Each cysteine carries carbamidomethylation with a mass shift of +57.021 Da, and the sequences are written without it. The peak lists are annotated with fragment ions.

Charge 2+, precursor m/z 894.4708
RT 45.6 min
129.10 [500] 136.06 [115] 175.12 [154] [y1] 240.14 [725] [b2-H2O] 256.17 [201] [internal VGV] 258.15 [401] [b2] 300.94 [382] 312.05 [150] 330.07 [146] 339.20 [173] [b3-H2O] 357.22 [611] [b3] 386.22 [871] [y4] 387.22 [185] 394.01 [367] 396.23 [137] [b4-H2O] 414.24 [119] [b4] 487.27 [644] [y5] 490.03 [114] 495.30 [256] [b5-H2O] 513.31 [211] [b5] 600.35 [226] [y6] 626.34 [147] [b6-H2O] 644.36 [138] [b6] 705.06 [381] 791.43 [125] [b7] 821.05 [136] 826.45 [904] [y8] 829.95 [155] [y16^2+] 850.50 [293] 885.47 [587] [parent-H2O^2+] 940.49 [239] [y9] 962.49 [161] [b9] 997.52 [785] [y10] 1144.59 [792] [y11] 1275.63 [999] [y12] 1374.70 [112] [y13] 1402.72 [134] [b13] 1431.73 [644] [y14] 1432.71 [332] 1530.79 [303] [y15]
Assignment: EKVGVMFGNPEITPGGR (confidence 99%)
Formula: C78H126N22O24S; Calculated monoisotopic mass: 1786.9036 Da; Matched intensity: 78%; Cleavages seen: 13 of 16; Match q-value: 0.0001; Neutral mass: 1786.927 Da; Order not fixed by the main ion series: P10-E11, P14-G16

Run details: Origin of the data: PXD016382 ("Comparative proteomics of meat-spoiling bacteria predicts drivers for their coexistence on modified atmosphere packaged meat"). Sample conditions: material: bacterial cells; medium: meat simulation medium; time: exponential growth phase. The enzyme used for digestion was trypsin. Instrument: Q Exactive HF-X (fragmentation by HCD).